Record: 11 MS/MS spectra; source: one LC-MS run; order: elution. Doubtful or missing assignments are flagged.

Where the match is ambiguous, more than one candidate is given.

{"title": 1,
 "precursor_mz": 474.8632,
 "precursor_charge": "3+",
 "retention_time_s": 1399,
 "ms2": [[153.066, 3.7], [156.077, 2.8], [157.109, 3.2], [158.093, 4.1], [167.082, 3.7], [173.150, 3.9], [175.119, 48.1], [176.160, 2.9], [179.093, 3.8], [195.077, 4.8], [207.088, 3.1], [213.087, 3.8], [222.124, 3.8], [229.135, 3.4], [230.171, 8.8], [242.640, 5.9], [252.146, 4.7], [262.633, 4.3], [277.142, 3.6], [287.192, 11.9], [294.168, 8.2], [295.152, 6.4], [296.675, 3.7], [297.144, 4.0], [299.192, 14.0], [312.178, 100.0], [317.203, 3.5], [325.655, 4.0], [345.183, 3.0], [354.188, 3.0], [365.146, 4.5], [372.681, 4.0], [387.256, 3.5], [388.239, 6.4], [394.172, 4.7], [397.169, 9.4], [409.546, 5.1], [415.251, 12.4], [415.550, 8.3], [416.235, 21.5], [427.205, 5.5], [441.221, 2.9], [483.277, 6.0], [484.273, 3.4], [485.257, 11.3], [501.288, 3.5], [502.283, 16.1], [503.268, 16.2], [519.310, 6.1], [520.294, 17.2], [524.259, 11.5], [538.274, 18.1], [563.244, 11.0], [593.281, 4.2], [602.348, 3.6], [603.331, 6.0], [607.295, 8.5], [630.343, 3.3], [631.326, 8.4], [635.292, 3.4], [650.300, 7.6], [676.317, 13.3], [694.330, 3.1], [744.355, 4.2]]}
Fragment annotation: 312.18 is y2; 175.12 is y1; 538.27 is y4; 563.24 is b3-H2O; 397.17 is b1; 230.17 is whole tag; 607.30 is y5-H3PO4; 294.17 is y2-H2O; 295.15 is y2-NH3; 483.28 is b3-H3PO4; 394.17 is b5-H3PO4++; 744.36 is y6-H3PO4; 158.09 is y1-NH3; 372.68 is y6-H3PO4++; 157.11 is y1-H2O; 441.22 is y3
Top hit: (tmt)-S(ph)PSHS(ph)PEHR
Conf.: good, 95%
Alternative assignments: (tmt)-SPS(ph)HS(ph)PEHR - speculative, 5%
The peaks do not settle the modification site.
Formula: C50[13C]4H86N17[15N]O23P2 | Error: -1.1 ppm | Observed mass: 1421.568 Da

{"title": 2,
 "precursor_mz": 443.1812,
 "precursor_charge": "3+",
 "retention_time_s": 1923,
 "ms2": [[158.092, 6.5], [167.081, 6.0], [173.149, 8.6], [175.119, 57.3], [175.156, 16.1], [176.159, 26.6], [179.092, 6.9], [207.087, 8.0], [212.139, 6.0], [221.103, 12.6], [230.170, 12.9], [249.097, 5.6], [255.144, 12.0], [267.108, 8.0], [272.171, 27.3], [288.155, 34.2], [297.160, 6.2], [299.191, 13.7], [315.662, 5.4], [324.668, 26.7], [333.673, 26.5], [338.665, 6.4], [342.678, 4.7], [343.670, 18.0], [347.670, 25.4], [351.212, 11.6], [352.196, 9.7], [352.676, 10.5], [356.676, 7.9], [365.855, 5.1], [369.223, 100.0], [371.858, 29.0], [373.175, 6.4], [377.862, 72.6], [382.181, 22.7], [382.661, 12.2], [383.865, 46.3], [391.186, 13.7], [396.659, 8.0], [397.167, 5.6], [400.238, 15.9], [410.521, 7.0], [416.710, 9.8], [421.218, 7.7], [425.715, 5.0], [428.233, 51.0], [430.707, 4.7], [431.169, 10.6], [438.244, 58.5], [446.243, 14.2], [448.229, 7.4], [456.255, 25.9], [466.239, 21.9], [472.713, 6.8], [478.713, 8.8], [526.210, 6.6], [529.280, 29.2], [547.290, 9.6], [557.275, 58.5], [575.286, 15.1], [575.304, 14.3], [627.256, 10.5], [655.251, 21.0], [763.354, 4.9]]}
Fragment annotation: 369.22 is y3; 438.24 is y4-H3PO4; 557.28 is b3-H3PO4; 175.12 is y1; 428.23 is b2-H3PO4; 288.16 is y5-H3PO4++; 272.17 is y2; 347.67 is b4-H3PO4++; 655.25 is b3; 575.30 is y5-H3PO4; 230.17 is whole tag; 255.14 is y2-NH3; 351.21 is y3-H2O; 431.17 is b5-H3PO4++; 627.26 is a3; 352.68 is y6-H3PO4++; 352.20 is y3-NH3; 396.66 is b4++; 267.11 is EH internal; 410.52 is parent-H3PO4+++; 526.21 is b2; 158.09 is y1-NH3; 397.17 is b1; 249.10 is EH-H2O internal
Top hit: (tmt)-S(ph)EEHS(ph)PPR
Conf.: firm, 99%
Formula: C46[13C]4H81N14[15N]O23P2 | Error: +0.6 ppm | Observed mass: 1326.522 Da

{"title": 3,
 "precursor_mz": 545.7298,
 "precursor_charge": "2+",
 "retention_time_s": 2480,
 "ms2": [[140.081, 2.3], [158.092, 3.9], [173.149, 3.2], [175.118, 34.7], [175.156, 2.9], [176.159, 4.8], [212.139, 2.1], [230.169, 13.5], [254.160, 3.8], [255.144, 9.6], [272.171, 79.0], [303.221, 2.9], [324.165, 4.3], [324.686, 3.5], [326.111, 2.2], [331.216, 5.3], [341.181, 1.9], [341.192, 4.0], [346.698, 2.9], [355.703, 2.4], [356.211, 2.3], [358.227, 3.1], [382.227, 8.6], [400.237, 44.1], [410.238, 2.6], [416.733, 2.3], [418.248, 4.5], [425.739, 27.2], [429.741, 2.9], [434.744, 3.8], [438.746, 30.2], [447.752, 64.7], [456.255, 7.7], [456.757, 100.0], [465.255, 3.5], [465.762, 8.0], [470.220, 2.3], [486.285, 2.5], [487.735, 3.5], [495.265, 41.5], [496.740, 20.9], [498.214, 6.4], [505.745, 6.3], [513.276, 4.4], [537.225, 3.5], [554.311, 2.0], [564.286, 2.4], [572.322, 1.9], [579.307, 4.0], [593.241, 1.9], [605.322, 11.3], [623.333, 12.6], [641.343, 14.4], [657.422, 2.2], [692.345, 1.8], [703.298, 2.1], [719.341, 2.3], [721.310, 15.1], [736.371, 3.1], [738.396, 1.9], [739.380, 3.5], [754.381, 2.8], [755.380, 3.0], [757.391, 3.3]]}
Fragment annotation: 272.17 is y2; 400.24 is b2-H3PO4; 495.27 is y5-H3PO4; 175.12 is y1; 496.74 is parent-H3PO4++; 721.31 is b5-H3PO4; 230.17 is whole tag; 255.14 is y2-NH3; 498.21 is b2; 331.22 is b1; 341.19 is y3-H3PO4; 158.09 is y1-NH3; 254.16 is y2-H2O; 303.22 is a1; 470.22 is a2; 554.31 is b4-H3PO4; 593.24 is y5
Top hit: (tmt)-TS(ph)PGS(ph)PR
Conf.: firm, 99%
Formula: C36[13C]4H70N11[15N]O19P2 | Error: -0.9 ppm | Observed mass: 1089.445 Da

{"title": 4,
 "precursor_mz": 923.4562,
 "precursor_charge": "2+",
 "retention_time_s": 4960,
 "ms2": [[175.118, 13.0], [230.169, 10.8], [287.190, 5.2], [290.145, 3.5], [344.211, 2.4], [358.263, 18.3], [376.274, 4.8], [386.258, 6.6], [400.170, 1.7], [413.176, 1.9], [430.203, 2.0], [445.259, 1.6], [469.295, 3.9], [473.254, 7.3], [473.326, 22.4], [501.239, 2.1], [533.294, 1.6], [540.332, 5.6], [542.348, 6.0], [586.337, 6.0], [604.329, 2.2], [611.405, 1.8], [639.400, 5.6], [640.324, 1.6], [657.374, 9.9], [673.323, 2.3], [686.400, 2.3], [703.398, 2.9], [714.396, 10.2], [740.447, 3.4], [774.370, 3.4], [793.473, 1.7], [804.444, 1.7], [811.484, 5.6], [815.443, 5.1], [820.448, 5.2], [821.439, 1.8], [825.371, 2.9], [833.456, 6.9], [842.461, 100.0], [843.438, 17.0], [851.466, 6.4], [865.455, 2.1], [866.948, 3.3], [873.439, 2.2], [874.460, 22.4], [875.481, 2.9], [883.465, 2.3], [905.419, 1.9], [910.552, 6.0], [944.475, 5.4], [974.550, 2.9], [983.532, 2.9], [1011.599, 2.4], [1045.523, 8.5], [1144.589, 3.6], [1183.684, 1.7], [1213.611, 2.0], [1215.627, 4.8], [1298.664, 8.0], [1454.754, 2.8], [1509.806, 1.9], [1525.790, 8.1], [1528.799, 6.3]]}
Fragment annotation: 874.46 is parent-H3PO4++; 358.26 is a2; 175.12 is y1; 230.17 is whole tag; 1045.52 is y11-H3PO4; 386.26 is b2; 910.55 is b8-CH4SO; 811.48 is b7-CH4SO; 540.33 is b4-CH4SO; 639.40 is b5-CH4SO; 944.48 is y10-H3PO4; 287.19 is b1; 1215.63 is y13-H3PO4; 469.30 is b3-CH4SO; 1144.59 is y12-H3PO4; 290.15 is y2; 774.37 is y8-H3PO4; 740.45 is b6-CH4SO; 703.40 is b5; 875.48 is b7; 974.55 is b8; 1011.60 is b9-CH4SO; 673.32 is y7-H3PO4; 873.44 is y9-H3PO4; 604.33 is b4; 501.24 is y5-H3PO4; 430.20 is y4-H3PO4; 804.44 is b6; 1183.68 is b11-CH4SO; 533.29 is b3
Top hit: (tmt)-GVM(ox)AVTAVTATAAS(ph)DR
Conf.: good, 95%
Formula: C70[13C]4H130N20[15N]O29PS | Error: +3.9 ppm | Observed mass: 1844.898 Da

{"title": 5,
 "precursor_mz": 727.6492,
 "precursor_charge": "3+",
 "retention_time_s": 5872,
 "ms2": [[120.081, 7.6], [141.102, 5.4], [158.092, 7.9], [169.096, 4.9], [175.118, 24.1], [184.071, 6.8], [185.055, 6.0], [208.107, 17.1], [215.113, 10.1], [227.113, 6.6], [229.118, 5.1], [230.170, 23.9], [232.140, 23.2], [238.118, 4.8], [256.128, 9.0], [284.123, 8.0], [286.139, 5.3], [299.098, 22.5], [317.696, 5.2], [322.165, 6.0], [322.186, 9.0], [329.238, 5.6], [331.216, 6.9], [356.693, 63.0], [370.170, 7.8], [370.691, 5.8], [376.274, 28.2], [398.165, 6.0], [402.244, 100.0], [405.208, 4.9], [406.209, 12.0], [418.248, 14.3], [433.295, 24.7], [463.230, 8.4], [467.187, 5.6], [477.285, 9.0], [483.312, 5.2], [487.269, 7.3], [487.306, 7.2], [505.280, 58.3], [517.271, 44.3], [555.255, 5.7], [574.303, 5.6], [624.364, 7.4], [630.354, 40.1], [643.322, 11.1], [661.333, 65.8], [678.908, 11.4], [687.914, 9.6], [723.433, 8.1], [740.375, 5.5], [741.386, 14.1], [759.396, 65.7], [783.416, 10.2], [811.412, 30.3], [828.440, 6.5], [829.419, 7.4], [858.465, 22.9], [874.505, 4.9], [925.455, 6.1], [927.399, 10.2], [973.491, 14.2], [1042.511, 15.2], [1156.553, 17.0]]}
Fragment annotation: 402.24 is y4; 661.33 is b5-H3PO4; 759.40 is y7; 505.28 is b3; 517.27 is y5; 630.35 is y6; 175.12 is y1; 230.17 is whole tag; 232.14 is y2; 858.47 is y8; 1156.55 is y11-H3PO4; 1042.51 is y10-H3PO4; 418.25 is b2; 973.49 is y9; 741.39 is y7-H2O; 927.40 is b7; 215.11 is y2-NH3; 477.29 is a3; 158.09 is y1-NH3; 829.42 is b7-H3PO4; 487.27 is b3-H2O; 331.22 is b1; 574.30 is b4-H2O; 141.10 is PA-CO internal; 286.14 is IDG internal; 229.12 is VE internal; 169.10 is PA internal
Top hit: (tmt)-TSSSS(ph)PANS(ph)DVEIDGIGR
Conf.: fair, 75%
Alternative assignments: (tmt)-TSSS(ph)SPANS(ph)DVEIDGIGR - speculative, 20%
The peaks do not settle the modification site.
Observed mass: 2179.926 Da

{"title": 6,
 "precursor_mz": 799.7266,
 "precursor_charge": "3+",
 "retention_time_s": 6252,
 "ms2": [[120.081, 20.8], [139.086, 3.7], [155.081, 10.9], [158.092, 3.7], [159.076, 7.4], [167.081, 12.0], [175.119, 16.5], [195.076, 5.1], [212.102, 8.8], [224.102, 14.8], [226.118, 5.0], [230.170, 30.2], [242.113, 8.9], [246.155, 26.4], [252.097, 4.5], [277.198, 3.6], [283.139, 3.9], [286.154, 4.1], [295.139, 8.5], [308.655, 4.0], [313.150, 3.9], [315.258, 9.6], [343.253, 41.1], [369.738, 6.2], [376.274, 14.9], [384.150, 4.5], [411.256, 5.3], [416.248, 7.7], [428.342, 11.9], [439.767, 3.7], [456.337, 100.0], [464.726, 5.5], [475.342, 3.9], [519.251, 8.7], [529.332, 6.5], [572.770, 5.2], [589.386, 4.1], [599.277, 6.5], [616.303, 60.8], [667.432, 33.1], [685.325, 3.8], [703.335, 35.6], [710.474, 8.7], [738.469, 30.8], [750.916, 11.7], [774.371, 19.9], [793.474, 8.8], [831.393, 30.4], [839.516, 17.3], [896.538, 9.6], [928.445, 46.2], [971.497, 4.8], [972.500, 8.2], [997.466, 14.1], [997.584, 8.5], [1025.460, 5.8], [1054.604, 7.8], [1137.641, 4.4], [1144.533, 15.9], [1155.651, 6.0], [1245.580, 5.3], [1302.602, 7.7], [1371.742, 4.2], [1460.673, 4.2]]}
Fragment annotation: 456.34 is b2; 616.30 is y6; 928.45 is y10; 343.25 is b1; 703.34 is y7; 667.43 is b4; 738.47 is b5; 831.39 is y9; 230.17 is whole tag; 246.16 is y2; 120.08 is immonium F; 774.37 is y8; 839.52 is b6; 175.12 is y1; 1144.53 is y12-H3PO4; 224.10 is SPG-H2O internal; 997.47 is y11-H3PO4; 428.34 is a2; 155.08 is PG internal; 315.26 is a1; 896.54 is b7; 242.11 is SPG internal; 212.10 is PN internal; 519.25 is y5; 710.47 is a5; 997.58 is b8; 1054.60 is b9; 1302.60 is y14-H3PO4; 159.08 is TG internal; 599.28 is y6-NH3; 1155.65 is b10; 464.73 is y10++; 1245.58 is y13-H3PO4; 572.77 is y12-H3PO4++; 226.12 is PGA internal; 1137.64 is b10-H2O; 1460.67 is y16-H3PO4; 1371.74 is b12-H3PO4; 308.66 is y6++; 313.15 is PGAS internal; 283.14 is PNA internal; 685.33 is y7-H2O; 158.09 is y1-NH3
Top hit: (tmt)-LIPNATGTGTFS(ph)PGASPGSEAR
Conf.: firm, 99%
Formula: C97[13C]4H163N27[15N]O37P | Error: +0.2 ppm | Observed mass: 2396.158 Da

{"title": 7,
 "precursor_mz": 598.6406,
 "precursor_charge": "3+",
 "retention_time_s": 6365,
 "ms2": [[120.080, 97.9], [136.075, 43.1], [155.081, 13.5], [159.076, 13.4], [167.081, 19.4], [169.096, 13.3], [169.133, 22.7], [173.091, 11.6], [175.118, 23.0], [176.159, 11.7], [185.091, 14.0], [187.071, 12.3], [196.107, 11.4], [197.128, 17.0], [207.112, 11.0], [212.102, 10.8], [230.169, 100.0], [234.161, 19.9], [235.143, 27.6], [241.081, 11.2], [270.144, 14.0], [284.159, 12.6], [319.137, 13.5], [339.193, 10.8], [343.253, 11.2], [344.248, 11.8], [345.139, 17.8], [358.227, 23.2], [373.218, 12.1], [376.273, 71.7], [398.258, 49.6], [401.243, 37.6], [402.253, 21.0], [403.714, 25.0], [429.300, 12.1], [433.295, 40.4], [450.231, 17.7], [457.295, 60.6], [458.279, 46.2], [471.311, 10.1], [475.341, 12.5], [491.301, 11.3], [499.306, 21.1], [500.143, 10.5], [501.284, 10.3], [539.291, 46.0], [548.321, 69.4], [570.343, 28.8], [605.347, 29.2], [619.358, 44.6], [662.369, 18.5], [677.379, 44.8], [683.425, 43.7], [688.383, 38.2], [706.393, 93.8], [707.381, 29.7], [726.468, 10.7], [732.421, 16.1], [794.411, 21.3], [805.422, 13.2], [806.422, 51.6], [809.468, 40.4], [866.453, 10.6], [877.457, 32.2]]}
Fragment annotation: 230.17 is whole tag; 120.08 is immonium F; 706.39 is b4; 458.28 is b2; 539.29 is y5-H3PO4; 688.38 is b4-H2O; 707.38 is y7-H3PO4; 605.35 is b3; 175.12 is y1; 794.41 is y8-H3PO4; 319.14 is y5++; 284.16 is PVS internal; 373.22 is y3; 343.25 is b1
Top hit: (tmt)-IDFTPVSPAPS(ph)PTR
Conf.: firm, 98%
Formula: C75[13C]4H126N18[15N]O26P | Error: +2.0 ppm | Observed mass: 1792.900 Da
Another precursor seems to contribute: (tmt)-TAFQEALDAAGDK(tmt), charge 3, m/z 598.99; its peaks: 376.27 is y1; 402.25 is b2; 491.30 is y2; 548.32 is y3; 619.36 is y4; 677.38 is b4; 805.42 is y6; 806.42 is b5; 877.46 is b6

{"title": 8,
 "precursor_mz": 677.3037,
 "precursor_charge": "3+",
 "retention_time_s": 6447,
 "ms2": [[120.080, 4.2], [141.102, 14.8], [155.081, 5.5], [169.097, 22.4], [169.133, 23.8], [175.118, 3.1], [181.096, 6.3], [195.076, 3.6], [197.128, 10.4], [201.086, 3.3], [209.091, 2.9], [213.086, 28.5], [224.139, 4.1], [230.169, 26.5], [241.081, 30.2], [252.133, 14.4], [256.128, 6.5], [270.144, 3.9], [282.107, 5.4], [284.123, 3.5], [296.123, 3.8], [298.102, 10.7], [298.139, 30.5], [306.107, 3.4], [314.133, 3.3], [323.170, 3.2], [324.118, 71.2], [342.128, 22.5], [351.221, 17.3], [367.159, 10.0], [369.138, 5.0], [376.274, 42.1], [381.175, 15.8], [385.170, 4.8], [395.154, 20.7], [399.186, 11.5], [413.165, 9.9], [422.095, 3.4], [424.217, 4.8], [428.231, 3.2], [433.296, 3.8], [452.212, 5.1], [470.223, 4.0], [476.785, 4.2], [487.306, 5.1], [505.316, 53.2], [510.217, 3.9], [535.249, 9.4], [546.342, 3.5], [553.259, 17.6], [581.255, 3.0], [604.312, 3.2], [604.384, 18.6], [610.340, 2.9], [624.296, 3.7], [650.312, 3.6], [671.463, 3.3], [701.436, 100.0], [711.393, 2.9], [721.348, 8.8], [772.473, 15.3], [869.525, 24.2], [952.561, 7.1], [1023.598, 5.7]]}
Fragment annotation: 701.44 is y4; 505.32 is y2; 376.27 is y1; 298.14 is PAE internal; 241.08 is b2-H3PO4; 230.17 is whole tag; 869.53 is y6; 169.13 is PV-CO internal; 342.13 is b3-H3PO4; 169.10 is AP internal; 604.38 is y3; 351.22 is y4++; 772.47 is y5; 141.10 is AP-CO internal; 252.13 is TAP-H2O internal; 399.19 is ETAP internal; 197.13 is PV internal; 413.17 is b4-H3PO4; 952.56 is y7-H3PO4; 1023.60 is y8-H3PO4; 487.31 is y2-H2O; 476.79 is y7-H3PO4++; 470.22 is PAETA internal; 270.14 is TAP internal; 510.22 is b5-H3PO4; 422.10 is b3-H2O; 201.09 is AE internal; 581.26 is b6-H3PO4; 711.39 is y12-H3PO4++
Top hit: (ac)-S(ph)ETAPAETAT(ph)PAPVEK(tmt)
Conf.: good, 85%
Alternative assignments: (ac)-SET(ph)APAETAT(ph)PAPVEK(tmt) - speculative, 15%
The peaks do not settle the modification site.
Formula: C78[13C]4H135N18[15N]O36P2 | Error: -0.2 ppm | Observed mass: 2028.889 Da

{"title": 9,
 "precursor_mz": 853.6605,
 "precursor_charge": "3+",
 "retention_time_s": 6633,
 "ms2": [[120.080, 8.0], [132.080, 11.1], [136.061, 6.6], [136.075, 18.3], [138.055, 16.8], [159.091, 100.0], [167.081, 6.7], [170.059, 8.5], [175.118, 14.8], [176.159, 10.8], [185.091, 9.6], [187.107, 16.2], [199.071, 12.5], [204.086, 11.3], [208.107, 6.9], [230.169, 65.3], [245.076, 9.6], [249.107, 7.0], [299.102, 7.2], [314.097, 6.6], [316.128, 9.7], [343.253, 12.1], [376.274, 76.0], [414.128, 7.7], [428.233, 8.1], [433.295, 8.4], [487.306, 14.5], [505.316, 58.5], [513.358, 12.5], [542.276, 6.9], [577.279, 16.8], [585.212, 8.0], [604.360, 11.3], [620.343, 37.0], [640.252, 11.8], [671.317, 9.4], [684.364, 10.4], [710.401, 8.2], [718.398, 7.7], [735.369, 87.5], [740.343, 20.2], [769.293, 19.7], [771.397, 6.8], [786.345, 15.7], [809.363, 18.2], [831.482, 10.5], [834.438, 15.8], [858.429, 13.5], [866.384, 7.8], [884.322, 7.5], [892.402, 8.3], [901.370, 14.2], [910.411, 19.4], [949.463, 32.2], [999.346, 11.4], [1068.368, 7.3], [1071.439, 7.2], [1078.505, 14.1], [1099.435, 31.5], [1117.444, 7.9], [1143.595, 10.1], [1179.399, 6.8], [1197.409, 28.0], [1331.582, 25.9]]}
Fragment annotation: 159.09 is immonium W; 735.37 is y4; 376.27 is y1; 230.17 is whole tag; 505.32 is y2; 620.34 is y3; 949.46 is y6; 1197.41 is b8-H3PO4; 769.29 is b4; 834.44 is y5; 786.35 is b5-H3PO4; 487.31 is y2-H2O; 901.37 is b6-H3PO4; 1078.51 is y7; 640.25 is b3; 999.35 is b6; 316.13 is EW internal; 245.08 is ED internal; 671.32 is b4-H3PO4; 428.23 is b2-H3PO4; 884.32 is b5; 1068.37 is b7-H3PO4; 542.28 is b3-H3PO4
Top hit: (tmt)-S(ph)ENEDDS(ph)EWEDVDDEK(tmt)
Conf.: firm, 99%
Formula: C93[13C]8H151N21[15N]2O50P2 | Error: -2.6 ppm | Observed mass: 2557.960 Da

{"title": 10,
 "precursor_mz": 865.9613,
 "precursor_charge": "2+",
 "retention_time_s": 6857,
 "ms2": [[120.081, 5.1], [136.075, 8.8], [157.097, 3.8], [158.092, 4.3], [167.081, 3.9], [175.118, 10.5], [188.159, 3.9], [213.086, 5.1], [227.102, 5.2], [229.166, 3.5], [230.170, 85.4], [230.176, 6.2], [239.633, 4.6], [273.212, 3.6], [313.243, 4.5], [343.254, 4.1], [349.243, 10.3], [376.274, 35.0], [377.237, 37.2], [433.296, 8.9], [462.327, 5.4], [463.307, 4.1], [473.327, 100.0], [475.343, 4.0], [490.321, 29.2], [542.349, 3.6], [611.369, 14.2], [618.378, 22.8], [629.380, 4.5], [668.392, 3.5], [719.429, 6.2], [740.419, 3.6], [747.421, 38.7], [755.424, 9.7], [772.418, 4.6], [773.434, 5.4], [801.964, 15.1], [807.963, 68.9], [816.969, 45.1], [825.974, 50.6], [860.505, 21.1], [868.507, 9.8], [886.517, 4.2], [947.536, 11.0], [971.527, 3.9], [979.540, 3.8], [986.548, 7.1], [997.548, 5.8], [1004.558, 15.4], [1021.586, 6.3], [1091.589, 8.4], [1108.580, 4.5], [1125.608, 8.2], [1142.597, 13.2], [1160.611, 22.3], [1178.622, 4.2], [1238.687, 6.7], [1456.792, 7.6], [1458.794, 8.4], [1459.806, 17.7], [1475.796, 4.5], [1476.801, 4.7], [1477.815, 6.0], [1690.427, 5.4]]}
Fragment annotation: 473.33 is y2; 230.17 is whole tag; 816.97 is parent-H3PO4++; 747.42 is b4; 377.24 is b1; 376.27 is y1; 490.32 is b2; 618.38 is b3; 1160.61 is b9-H3PO4; 860.51 is b5; 1004.56 is b7; 947.54 is b6; 349.24 is a1; 1091.59 is b8; 986.55 is b7-H2O; 719.43 is a4; 773.43 is y6-H3PO4; 462.33 is a2; 120.08 is immonium F; 629.38 is y4-H3PO4; 886.52 is y7-H3PO4; 542.35 is y3-H3PO4
Top hit: (tmt)-FIQELSGSS(ph)PK(tmt)
Conf.: firm, 99%
Formula: C69[13C]8H126N15[15N]2O25P | Error: +1.3 ppm | Observed mass: 1729.908 Da

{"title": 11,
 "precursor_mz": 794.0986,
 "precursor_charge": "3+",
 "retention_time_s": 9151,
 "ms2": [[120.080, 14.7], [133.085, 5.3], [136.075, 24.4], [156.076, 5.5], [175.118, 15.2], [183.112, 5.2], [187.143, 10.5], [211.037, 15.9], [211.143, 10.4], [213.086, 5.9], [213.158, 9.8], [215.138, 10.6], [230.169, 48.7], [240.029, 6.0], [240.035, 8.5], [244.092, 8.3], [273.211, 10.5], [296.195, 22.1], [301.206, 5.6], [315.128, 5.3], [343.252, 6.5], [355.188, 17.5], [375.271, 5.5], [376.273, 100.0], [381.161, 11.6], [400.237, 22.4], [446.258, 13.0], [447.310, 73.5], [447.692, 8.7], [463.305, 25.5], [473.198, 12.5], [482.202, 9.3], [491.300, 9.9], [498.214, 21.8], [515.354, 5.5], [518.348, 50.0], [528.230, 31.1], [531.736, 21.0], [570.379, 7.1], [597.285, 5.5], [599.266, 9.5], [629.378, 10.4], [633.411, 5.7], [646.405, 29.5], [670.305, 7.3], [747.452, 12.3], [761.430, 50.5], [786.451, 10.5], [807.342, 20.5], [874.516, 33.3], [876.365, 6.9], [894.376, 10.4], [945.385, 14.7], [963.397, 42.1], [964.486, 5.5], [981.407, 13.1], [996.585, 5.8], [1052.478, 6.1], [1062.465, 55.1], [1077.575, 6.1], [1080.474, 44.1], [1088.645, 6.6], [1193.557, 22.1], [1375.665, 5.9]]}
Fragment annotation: 376.27 is y1; 447.31 is y2; 1062.47 is b8-H2O; 761.43 is y5; 518.35 is y3; 230.17 is whole tag; 1080.47 is b8; 963.40 is b7-H2O; 874.52 is y6; 646.41 is y4; 400.24 is b2-H3PO4; 1193.56 is b9; 498.21 is b2; 807.34 is b5; 981.41 is b7; 215.14 is TL internal; 187.14 is TL-CO internal; 629.38 is y4-NH3; 894.38 is b6; 213.16 is VI internal; 244.09 is DQ internal; 876.37 is b6-H2O; 1088.65 is y8; 1052.48 is a8; 1375.67 is b11-H2O; 213.09 is PD internal; 315.13 is DQA internal
Top hit: (tmt)-TS(ph)PPDSSVIVTLLDQAAK(tmt)
Conf.: good, 90%
Alternative assignments: (tmt)-T(ph)SPPDSSVIVTLLDQAAK(tmt) - speculative, 5%
The peaks do not settle the modification site.
Formula: C96[13C]8H177N22[15N]2O36P | Error: +1.5 ppm | Observed mass: 2379.274 Da

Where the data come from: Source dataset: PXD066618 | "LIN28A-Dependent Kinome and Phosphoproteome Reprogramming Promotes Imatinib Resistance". Derived from Homo sapiens. Recorded for this sample: material: cells; medium: IMDM with GlutaMAX and 10% fetal bovine serum; extract: pSer/pThr phosphopeptides (Ti4+-IMAC). The protease used was trypsin. Instrument and fragmentation method: Q Exactive Plus, HCD.